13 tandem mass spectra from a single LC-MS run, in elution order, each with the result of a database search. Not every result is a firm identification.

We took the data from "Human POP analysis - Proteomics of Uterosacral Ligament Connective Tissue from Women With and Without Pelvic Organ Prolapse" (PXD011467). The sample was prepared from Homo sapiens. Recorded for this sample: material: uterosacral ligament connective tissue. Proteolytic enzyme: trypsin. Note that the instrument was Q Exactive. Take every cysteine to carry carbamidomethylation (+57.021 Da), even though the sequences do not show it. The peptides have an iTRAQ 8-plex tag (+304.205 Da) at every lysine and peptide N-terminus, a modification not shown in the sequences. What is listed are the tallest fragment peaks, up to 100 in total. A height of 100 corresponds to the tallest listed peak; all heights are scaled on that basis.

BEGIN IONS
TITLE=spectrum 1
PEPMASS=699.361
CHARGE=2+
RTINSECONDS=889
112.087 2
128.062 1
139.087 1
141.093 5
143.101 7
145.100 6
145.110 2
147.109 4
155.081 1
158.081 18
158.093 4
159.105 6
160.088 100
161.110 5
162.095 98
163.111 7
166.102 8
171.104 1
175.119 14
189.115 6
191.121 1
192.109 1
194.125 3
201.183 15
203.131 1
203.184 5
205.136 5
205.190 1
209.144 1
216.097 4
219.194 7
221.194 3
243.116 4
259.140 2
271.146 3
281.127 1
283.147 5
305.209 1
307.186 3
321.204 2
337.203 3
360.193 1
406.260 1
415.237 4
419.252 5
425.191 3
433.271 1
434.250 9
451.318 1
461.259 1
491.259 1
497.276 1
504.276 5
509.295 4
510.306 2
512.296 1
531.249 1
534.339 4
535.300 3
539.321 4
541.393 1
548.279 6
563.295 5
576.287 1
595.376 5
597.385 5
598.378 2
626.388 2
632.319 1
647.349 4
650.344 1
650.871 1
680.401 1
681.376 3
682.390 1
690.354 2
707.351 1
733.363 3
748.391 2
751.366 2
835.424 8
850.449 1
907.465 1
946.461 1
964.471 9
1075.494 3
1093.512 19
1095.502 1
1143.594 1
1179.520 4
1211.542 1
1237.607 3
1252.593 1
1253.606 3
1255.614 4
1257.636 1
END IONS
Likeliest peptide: Q(deam)ESTVGGGTTR, probability 99%
Molecular formula: C49[13C]7H96N17[15N]O23; Calculated monoisotopic mass: 1396.7101 Da; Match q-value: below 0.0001
Annotated peaks: 175.12 (y1) | 491.26 (y5) | 548.28 (y6) | 647.35 (y7) | 748.39 (y8) | 835.42 (y9) | 434.25 (b1) | 563.30 (b2) | 751.37 (b4) | 850.45 (b5) | 907.47 (b6) | 964.47 (b7) | 158.09 (y1-NH3) | 259.14 (y2-NH3) | 360.19 (y3-NH3) | 531.25 (y6-NH3) | 632.32 (b3-H2O) | 733.36 (b4-H2O) | 946.46 (b7-H2O) | 406.26 (a1) | 535.30 (a2) | 690.35 (precursor-H2O++) | 112.09 (immonium R-NH3) | 305.21 (intact tag)

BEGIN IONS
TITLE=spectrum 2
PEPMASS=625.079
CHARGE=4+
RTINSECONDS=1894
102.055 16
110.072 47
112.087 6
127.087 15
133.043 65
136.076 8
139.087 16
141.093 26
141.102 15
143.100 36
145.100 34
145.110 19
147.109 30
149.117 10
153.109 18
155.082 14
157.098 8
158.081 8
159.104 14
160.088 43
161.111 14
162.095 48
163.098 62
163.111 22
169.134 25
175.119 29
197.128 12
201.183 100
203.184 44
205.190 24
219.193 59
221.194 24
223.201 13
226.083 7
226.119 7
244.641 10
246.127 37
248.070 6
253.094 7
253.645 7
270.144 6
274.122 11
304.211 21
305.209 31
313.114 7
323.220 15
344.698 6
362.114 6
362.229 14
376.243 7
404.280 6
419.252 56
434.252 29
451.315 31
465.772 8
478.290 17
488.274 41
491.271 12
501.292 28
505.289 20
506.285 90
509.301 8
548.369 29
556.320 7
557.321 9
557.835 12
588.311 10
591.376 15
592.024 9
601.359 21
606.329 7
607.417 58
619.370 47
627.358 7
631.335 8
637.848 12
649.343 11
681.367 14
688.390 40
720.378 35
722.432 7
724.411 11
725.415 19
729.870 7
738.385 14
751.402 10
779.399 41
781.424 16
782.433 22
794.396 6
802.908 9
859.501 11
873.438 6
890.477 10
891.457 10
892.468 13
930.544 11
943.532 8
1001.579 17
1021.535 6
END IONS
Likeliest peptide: NSLCIENSCIAAHDKR at M+1, probability 99%
Molecular formula: C89[13C]14H174N32[15N]2O33S2; Calculated monoisotopic mass: 2495.2834 Da; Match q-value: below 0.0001
Annotated peaks: 175.12 (y1) | 607.42 (y2) | 304.21 (y2++) | 722.43 (y3) | 859.50 (y4) | 930.54 (y5) | 465.77 (y5++) | 1001.58 (y6) | 501.29 (y6++) | 557.84 (y7++) | 637.85 (y8++) | 681.37 (y9++) | 738.39 (y10++) | 802.91 (y11++) | 419.25 (b1) | 506.29 (b2) | 619.37 (b3) | 779.40 (b4) | 1021.54 (b6) | 729.87 (y10-NH3++) | 794.40 (y11-NH3++) | 488.27 (b2-H2O) | 601.36 (b3-H2O) | 478.29 (a2) | 591.38 (a3) | 751.40 (a4) | 362.11 (internal NSC) | 102.06 (immonium E) | 110.07 (immonium H) | 112.09 (immonium R-NH3) | 133.04 (immonium C(cam)) | 305.21 (intact tag)

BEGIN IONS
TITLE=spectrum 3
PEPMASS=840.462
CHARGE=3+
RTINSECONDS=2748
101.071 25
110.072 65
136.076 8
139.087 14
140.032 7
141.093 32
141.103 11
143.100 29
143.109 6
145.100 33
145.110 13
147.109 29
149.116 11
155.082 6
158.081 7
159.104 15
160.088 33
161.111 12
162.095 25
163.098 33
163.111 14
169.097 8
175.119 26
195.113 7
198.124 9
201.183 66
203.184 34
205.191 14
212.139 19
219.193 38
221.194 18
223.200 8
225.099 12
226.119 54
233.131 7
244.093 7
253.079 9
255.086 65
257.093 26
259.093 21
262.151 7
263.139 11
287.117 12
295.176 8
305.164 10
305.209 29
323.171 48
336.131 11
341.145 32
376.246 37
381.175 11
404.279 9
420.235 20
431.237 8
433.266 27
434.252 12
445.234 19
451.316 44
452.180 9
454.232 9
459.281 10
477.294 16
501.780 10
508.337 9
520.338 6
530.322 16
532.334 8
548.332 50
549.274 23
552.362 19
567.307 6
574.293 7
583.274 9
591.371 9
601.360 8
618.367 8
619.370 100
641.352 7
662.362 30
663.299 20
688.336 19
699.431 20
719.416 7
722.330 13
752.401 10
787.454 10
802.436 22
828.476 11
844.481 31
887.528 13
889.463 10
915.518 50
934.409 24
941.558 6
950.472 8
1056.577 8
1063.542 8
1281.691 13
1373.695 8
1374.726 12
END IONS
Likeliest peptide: ATAAPAGAPPQPQDLEFTK at M+1, probability 99%
Molecular formula: C99[13C]14H180N28[15N]2O34; Calculated monoisotopic mass: 2517.3689 Da; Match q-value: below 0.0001
Annotated peaks: 451.32 (y1) | 552.36 (y2) | 699.43 (y3) | 828.48 (y4) | 941.56 (y5) | 1056.58 (y6) | 1281.69 (y8) | 641.35 (y8++) | 802.44 (y11++) | 376.25 (b1) | 477.29 (b2) | 548.33 (b3) | 619.37 (b4) | 787.45 (b6) | 844.48 (b7) | 915.52 (b8) | 1063.54 (y18-NH3++) | 459.28 (b2-H2O) | 530.32 (b3-H2O) | 601.36 (b4-H2O) | 520.34 (a3) | 591.37 (a4) | 226.12 (internal PAG) | 323.17 (internal PPQ) | 341.15 (internal PQD) | 454.23 (internal PQDL) | 101.07 (immonium Q) | 305.21 (intact tag)

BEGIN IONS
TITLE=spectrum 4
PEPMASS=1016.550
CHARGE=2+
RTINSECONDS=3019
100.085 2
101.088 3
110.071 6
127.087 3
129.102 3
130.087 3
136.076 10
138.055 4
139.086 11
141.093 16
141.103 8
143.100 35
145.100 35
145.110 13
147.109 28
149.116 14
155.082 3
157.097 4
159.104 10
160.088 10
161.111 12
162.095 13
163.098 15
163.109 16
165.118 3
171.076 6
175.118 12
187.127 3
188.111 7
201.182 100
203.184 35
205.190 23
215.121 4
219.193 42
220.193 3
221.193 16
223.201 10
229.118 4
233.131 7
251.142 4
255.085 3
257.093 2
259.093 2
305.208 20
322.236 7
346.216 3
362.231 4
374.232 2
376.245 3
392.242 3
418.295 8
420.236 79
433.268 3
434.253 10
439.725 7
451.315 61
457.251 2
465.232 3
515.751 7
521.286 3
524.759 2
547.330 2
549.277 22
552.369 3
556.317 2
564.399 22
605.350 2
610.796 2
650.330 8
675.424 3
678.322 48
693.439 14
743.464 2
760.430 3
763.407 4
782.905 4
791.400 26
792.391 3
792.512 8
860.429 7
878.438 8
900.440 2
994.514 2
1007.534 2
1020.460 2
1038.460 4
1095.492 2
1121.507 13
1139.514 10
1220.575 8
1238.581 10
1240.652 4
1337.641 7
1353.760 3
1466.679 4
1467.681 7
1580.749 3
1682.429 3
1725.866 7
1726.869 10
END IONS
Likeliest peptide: DEELSCTVVELK at M+2, probability 99%
Molecular formula: C73[13C]14H148N20[15N]2O30S; Calculated monoisotopic mass: 2029.0863 Da; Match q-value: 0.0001
Annotated peaks: 451.32 (y1) | 564.40 (y2) | 693.44 (y3) | 792.51 (y4) | 420.24 (b1) | 549.28 (b2) | 678.32 (b3) | 791.40 (b4) | 878.44 (b5) | 1038.46 (b6) | 1139.51 (b7) | 1238.58 (b8) | 1337.64 (b9) | 1466.68 (b10) | 675.42 (y3-H2O) | 860.43 (b5-H2O) | 1020.46 (b6-H2O) | 1121.51 (b7-H2O) | 1220.58 (b8-H2O) | 392.24 (a1) | 521.29 (a2) | 650.33 (a3) | 763.41 (a4) | 305.21 (intact tag) | 1467.68 (b10 13C)

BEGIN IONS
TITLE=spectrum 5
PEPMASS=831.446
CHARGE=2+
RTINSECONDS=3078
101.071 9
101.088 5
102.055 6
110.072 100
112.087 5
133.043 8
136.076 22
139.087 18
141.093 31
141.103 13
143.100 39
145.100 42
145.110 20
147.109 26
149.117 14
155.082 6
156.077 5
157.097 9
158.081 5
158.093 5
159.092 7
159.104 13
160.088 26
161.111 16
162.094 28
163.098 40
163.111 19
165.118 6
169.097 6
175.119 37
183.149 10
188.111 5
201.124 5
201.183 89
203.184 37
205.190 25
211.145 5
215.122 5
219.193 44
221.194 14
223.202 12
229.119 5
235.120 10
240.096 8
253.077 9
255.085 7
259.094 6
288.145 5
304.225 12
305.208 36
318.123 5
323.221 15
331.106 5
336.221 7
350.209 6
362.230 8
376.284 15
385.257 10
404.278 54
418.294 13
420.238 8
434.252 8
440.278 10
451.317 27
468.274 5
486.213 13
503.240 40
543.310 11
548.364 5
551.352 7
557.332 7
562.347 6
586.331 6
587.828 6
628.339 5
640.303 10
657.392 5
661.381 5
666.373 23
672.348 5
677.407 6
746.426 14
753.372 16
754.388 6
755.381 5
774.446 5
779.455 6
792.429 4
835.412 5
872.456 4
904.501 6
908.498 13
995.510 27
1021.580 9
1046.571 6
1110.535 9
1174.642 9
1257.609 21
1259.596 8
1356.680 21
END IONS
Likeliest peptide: VFDLELHPACR at M+1, probability 99%
Molecular formula: C67[13C]7H117N20[15N]O20S; Calculated monoisotopic mass: 1659.8710 Da; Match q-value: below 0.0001
Annotated peaks: 175.12 (y1) | 503.24 (y4) | 640.30 (y5) | 753.37 (y6) | 995.51 (y8) | 1110.54 (y9) | 1257.61 (y10) | 404.28 (b1) | 551.35 (b2) | 666.37 (b3) | 779.46 (b4) | 908.50 (b5) | 1021.58 (b6) | 158.09 (y1-NH3) | 318.12 (y2-NH3) | 486.21 (y4-NH3) | 376.28 (a1) | 102.06 (immonium E) | 110.07 (immonium H) | 112.09 (immonium R-NH3) | 133.04 (immonium C(cam))

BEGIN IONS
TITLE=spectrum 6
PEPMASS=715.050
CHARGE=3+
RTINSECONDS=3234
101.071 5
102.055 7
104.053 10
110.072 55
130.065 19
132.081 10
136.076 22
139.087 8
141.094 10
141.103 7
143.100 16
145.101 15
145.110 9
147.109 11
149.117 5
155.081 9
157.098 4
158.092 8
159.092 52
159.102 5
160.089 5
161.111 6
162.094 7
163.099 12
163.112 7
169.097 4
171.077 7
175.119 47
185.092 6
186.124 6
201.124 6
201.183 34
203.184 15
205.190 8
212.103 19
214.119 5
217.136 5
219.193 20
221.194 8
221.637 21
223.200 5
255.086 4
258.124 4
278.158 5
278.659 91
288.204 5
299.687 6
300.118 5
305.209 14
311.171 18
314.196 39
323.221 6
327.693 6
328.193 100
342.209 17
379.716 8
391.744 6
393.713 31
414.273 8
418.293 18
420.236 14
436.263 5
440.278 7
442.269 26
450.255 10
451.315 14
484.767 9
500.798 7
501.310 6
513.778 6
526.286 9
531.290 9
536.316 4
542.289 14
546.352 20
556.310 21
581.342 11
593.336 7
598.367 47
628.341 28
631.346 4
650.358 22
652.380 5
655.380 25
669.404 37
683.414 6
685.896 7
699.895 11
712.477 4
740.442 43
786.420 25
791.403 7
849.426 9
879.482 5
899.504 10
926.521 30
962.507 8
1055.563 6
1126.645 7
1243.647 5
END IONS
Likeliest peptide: HNVMISTEWAAPNVLR at M+1, probability 99%
Molecular formula: C88[13C]7H152N27[15N]O26S; Calculated monoisotopic mass: 2141.1358 Da; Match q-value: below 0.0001
Annotated peaks: 175.12 (y1) | 288.20 (y2) | 501.31 (y4) | 598.37 (y5) | 299.69 (y5++) | 669.40 (y6) | 740.44 (y7) | 926.52 (y8) | 1055.56 (y9) | 1243.65 (y11) | 442.27 (b1) | 221.64 (b1++) | 556.31 (b2) | 278.66 (b2++) | 655.38 (b3) | 328.19 (b3++) | 786.42 (b4) | 393.71 (b4++) | 899.50 (b5) | 450.26 (b5++) | 158.09 (y1-NH3) | 581.34 (y5-NH3) | 652.38 (y6-NH3) | 484.77 (b6-H2O++) | 414.27 (a1) | 141.10 (internal AP-CO) | 169.10 (internal AP) | 186.12 (internal NV-CO) | 201.12 (internal IS) | 212.10 (internal PN) | 214.12 (internal NV) | 258.12 (internal WA) | 311.17 (internal PNV) | 102.06 (immonium E) | 104.05 (immonium M) | 110.07 (immonium H) | 159.09 (immonium W) | 305.21 (intact tag)

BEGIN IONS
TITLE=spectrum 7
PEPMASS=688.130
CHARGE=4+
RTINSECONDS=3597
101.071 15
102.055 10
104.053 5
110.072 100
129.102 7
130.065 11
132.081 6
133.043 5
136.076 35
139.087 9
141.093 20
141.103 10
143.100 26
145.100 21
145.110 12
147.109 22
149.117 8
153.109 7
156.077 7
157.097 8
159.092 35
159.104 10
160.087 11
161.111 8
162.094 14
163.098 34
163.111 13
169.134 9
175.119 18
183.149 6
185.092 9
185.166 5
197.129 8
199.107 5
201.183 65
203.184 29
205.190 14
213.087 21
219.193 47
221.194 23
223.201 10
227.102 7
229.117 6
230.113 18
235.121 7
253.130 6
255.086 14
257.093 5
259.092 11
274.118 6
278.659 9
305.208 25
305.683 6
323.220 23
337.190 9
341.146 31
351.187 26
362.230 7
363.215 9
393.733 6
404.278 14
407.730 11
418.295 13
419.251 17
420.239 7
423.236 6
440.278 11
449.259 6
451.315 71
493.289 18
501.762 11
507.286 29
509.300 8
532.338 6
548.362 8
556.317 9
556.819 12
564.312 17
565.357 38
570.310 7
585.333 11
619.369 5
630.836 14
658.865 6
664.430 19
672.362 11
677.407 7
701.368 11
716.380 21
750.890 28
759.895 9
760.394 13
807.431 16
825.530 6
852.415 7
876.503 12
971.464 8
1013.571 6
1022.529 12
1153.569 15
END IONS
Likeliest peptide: NLSLSGHVGFDSLPDQLVNK at M+1, probability 85%; NLSLSGHVGFDSLPDQ(deam)LVNK, probability 15%
The 1 Da shift has two readings: isotope or deamidation.
Molecular formula: C108[13C]14H198N32[15N]2O37; Calculated monoisotopic mass: 2747.5068 Da; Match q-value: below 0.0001
Annotated peaks for the first candidate: 451.32 (y1) | 565.36 (y2) | 664.43 (y3) | 419.25 (b1) | 532.34 (b2) | 619.37 (b3) | 876.50 (b6) | 1013.57 (b7) | 507.29 (b7++) | 556.82 (b8++) | 585.33 (b9++) | 658.87 (b10++) | 716.38 (b11++) | 759.90 (b12++) | 750.89 (b12-H2O++) | 807.43 (b13-H2O++) | 341.15 (internal PDQ) | 101.07 (immonium Q) | 110.07 (immonium H) | 760.39 (b12++ 13C)

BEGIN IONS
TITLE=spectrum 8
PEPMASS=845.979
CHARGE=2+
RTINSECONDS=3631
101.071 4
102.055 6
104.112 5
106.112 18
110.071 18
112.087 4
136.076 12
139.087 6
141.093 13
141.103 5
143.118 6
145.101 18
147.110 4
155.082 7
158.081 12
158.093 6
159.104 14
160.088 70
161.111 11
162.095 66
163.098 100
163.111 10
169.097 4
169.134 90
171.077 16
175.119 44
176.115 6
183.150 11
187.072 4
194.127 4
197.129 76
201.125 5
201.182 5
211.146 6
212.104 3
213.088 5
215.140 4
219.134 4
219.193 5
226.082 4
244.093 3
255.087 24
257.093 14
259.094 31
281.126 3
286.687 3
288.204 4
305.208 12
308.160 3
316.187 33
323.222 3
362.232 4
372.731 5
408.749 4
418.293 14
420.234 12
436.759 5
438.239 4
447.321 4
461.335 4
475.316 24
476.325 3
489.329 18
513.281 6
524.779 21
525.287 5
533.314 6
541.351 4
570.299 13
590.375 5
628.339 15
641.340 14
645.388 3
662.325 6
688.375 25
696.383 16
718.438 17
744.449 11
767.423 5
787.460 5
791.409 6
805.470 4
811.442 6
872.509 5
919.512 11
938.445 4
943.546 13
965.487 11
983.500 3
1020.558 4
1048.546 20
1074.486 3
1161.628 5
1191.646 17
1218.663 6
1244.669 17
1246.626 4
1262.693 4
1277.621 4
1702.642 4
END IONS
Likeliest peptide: LATQSNEITIPVT, probability 90%
Molecular formula: C67[13C]7H127N18[15N]O25; Calculated monoisotopic mass: 1689.9456 Da; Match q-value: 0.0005
Annotated peaks: 219.13 (y2) | 316.19 (y3) | 418.29 (b1) | 489.33 (b2) | 590.38 (b3) | 718.44 (b4) | 805.47 (b5) | 919.51 (b6) | 1048.55 (b7) | 1161.63 (b8) | 1262.69 (b9) | 102.06 (y1-H2O) | 201.13 (y2-H2O) | 787.46 (b5-H2O) | 1244.67 (b9-H2O) | 461.34 (a2) | 1020.56 (a7) | 101.07 (immonium Q)

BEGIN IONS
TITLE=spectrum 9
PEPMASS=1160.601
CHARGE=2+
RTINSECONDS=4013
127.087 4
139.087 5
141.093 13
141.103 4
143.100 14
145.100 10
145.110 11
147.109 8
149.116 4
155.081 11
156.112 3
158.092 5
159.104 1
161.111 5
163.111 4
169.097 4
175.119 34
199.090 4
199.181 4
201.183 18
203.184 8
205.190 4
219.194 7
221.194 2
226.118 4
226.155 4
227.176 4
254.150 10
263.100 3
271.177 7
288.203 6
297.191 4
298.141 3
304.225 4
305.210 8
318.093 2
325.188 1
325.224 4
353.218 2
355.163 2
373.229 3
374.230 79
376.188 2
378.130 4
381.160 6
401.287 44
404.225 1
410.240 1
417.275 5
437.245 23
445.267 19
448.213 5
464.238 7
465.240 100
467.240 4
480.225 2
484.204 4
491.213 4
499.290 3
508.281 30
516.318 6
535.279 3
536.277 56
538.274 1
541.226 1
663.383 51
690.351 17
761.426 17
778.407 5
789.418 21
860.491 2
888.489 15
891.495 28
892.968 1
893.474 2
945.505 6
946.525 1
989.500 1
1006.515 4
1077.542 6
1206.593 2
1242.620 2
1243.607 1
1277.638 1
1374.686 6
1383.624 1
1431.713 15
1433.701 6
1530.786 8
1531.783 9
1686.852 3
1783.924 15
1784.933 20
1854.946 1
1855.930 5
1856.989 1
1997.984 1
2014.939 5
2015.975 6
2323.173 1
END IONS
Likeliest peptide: CAPGVVGPAEADIDFDIIR at M+1, probability 99%
Molecular formula: C95[13C]7H163N26[15N]O32S; Calculated monoisotopic mass: 2318.1883 Da; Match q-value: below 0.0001
Annotated peaks: 175.12 (y1) | 288.20 (y2) | 401.29 (y3) | 516.32 (y4) | 663.38 (y5) | 778.41 (y6) | 891.50 (y7) | 1006.52 (y8) | 1077.54 (y9) | 1206.59 (y10) | 1277.64 (y11) | 1374.69 (y12) | 1431.71 (y13) | 1530.79 (y14) | 1686.85 (y16) | 1783.92 (y17) | 1854.95 (y18) | 465.24 (b1) | 536.28 (b2) | 690.35 (b4) | 789.42 (b5) | 888.49 (b6) | 945.51 (b7) | 158.09 (y1-NH3) | 271.18 (y2-NH3) | 499.29 (y4-NH3) | 989.50 (y8-NH3) | 437.25 (a1) | 508.28 (a2) | 761.43 (a5) | 860.49 (a6) | 127.09 (internal PG-CO) | 141.10 (internal AP-CO) | 155.08 (internal PG) | 169.10 (internal AP) | 199.18 (internal II-CO) | 226.12 (internal APG) | 227.18 (internal II) | 254.15 (internal PGV) | 263.10 (internal DF) | 298.14 (internal PAE) | 325.19 (internal APGV) | 353.22 (internal PGVV) | 355.16 (internal GPAE) | 376.19 (internal IDF) | 378.13 (internal DFD) | 410.24 (internal PGVVG) | 484.20 (internal PAEAD) | 491.21 (internal DIDF) | 305.21 (intact tag) | 1531.78 (y14 13C) | 1784.93 (y17 13C)

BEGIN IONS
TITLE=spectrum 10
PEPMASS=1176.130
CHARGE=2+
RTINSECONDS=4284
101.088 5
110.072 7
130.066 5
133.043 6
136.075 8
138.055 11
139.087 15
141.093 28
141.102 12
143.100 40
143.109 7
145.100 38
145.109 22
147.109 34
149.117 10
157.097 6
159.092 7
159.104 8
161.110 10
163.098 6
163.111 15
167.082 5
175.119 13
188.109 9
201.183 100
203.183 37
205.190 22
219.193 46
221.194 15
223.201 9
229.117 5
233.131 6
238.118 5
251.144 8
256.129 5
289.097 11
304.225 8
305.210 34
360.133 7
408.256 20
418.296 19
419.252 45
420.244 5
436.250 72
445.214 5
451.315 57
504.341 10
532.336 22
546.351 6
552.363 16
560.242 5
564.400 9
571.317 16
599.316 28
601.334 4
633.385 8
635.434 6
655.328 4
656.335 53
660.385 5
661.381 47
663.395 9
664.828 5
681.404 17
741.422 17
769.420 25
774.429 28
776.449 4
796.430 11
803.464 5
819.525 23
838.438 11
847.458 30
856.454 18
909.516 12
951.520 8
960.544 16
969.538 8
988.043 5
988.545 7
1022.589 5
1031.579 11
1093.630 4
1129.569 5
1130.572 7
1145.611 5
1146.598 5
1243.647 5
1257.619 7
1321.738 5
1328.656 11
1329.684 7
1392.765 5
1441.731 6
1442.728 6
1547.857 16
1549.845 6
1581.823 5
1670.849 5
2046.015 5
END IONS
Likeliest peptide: MYGISLCQAILDETK at M+1, probability 99%
Molecular formula: C89[13C]14H172N24[15N]2O31S2; Calculated monoisotopic mass: 2349.2534 Da; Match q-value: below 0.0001
Annotated peaks: 451.32 (y1) | 552.36 (y2) | 681.40 (y3) | 796.43 (y4) | 909.52 (y5) | 1022.59 (y6) | 1093.63 (y7) | 1581.82 (y11) | 436.25 (b1) | 599.32 (b2) | 656.34 (b3) | 769.42 (b4) | 856.45 (b5) | 969.54 (b6) | 1129.57 (b7) | 1257.62 (b8) | 1328.66 (b9) | 1441.73 (b10) | 663.40 (y3-H2O) | 838.44 (b5-H2O) | 951.52 (b6-H2O) | 408.26 (a1) | 571.32 (a2) | 741.42 (a4) | 360.13 (internal CQA) | 133.04 (immonium C(cam)) | 136.08 (immonium Y) | 305.21 (intact tag) | 1130.57 (b7 13C) | 1442.73 (b10 13C)

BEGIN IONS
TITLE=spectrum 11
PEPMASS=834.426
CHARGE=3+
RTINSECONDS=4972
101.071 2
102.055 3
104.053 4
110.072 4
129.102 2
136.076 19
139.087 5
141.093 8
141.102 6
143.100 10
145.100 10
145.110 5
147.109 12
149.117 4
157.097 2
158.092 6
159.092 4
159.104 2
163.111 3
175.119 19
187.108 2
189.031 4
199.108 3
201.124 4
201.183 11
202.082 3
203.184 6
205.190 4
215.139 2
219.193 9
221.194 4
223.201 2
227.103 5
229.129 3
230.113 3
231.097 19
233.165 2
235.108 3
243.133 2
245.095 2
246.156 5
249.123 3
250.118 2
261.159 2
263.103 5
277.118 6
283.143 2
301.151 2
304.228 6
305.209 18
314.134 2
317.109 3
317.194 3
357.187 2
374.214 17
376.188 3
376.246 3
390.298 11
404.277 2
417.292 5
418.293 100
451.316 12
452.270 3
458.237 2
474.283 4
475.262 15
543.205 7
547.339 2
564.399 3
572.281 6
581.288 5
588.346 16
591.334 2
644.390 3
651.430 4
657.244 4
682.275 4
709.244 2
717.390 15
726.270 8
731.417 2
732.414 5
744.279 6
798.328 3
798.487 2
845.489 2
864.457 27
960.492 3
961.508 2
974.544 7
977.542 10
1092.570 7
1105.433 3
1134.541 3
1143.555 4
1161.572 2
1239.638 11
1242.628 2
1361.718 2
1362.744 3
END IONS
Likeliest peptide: IPESGGDNSVFDIFELTGAAR at M+2, probability 99%
Molecular formula: C103[13C]7H171N28[15N]O37; Calculated monoisotopic mass: 2498.2596 Da; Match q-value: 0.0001
Annotated peaks: 175.12 (y1) | 246.16 (y2) | 317.19 (y3) | 374.21 (y4) | 475.26 (y5) | 588.35 (y6) | 717.39 (y7) | 864.46 (y8) | 977.54 (y9) | 1092.57 (y10) | 1239.64 (y11) | 418.29 (b1) | 644.39 (b3) | 731.42 (b4) | 960.49 (b7) | 1161.57 (b9) | 158.09 (y1-NH3) | 229.13 (y2-NH3) | 357.19 (y4-NH3) | 458.24 (y5-NH3) | 1143.56 (b9-H2O) | 1242.63 (b10-H2O) | 390.30 (a1) | 187.11 (internal SV) | 199.11 (internal PE-CO) | 202.08 (internal NS) | 215.14 (internal LT) | 227.10 (internal PE) | 230.11 (internal TGA) | 233.17 (internal IF-CO) | 235.11 (internal FD-CO) | 243.13 (internal EL) | 249.12 (internal FE-CO) | 261.16 (internal IF) | 263.10 (internal FD) | 277.12 (internal FE) | 301.15 (internal NSV) | 314.13 (internal PES) | 317.11 (internal DNS) | 376.19 (internal FDI) | 543.21 (internal PESGGD) | 102.06 (immonium E) | 732.41 (b4 13C)

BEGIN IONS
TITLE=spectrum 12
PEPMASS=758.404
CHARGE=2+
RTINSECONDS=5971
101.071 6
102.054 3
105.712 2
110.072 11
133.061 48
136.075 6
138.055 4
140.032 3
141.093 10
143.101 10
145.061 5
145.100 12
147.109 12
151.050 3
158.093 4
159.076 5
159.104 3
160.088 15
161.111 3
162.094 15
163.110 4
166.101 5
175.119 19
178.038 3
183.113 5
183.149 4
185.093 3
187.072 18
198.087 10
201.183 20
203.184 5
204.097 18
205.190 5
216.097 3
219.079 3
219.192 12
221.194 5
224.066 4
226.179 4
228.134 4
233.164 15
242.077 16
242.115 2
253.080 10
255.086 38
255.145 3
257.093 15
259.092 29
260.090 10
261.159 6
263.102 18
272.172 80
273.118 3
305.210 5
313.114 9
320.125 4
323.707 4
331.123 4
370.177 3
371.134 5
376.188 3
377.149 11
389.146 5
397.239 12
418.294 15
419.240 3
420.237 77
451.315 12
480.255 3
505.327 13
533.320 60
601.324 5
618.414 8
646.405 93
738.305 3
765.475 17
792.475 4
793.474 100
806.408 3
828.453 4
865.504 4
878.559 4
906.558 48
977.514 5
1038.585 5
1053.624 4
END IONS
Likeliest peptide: DILFLFDGSAN, probability 99%
Molecular formula: C63[13C]7H106N15[15N]O21; Calculated monoisotopic mass: 1514.7924 Da; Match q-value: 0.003
Annotated peaks: 133.06 (y1) | 204.10 (y2) | 420.24 (b1) | 533.32 (b2) | 646.41 (b3) | 793.47 (b4) | 906.56 (b5) | 1053.62 (b6) | 187.07 (y2-NH3) | 273.12 (y3-H2O) | 331.12 (y4-NH3) | 505.33 (a2) | 618.41 (a3) | 765.48 (a4) | 878.56 (a5) | 145.06 (internal GS) | 159.08 (internal SA) | 198.09 (internal GSA-H2O) | 216.10 (internal GSA) | 233.16 (internal LF-CO) | 261.16 (internal LF) | 263.10 (internal FD) | 320.13 (internal FDG) | 376.19 (internal LFD) | 305.21 (intact tag)

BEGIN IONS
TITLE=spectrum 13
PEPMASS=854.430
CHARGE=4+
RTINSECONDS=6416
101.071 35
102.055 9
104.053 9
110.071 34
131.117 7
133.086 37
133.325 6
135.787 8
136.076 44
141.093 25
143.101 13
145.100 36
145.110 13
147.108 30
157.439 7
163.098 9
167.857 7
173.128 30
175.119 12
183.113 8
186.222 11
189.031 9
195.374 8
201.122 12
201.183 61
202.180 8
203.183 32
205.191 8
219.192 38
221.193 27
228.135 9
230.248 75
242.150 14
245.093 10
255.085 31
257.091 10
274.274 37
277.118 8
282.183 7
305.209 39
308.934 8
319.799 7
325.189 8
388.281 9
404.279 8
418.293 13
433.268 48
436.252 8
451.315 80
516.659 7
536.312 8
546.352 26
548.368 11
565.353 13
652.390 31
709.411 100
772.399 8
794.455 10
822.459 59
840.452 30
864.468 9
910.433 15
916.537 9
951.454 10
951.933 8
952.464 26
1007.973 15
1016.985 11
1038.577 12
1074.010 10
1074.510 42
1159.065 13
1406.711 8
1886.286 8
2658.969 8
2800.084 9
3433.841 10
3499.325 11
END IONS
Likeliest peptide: QIFEPGLGMEHCDTLNVSLQMGSNK at M+1, probability 75%; QIFEPGLGMEHCDTLN(deam)VSLQMGSNK, probability 15%; QIFEPGLGMEHCDTLNVSLQ(deam)MGSNK, probability 5%
The 1 Da shift has two readings: isotope or deamidation.
Annotated peaks for the first candidate: 451.32 (y1) | 565.35 (y2) | 652.39 (y3) | 709.41 (y4) | 840.45 (y5) | 433.27 (b1) | 546.35 (b2) | 822.46 (b4) | 1406.71 (b10) | 772.40 (b11++) | 1016.99 (b15++) | 1074.01 (b16++) | 951.93 (b14-NH3++) | 1007.97 (b15-H2O++) | 228.14 (internal GLG) | 101.07 (immonium Q) | 102.06 (immonium E) | 104.05 (immonium M) | 110.07 (immonium H) | 305.21 (intact tag) | 1074.51 (b16++ 13C)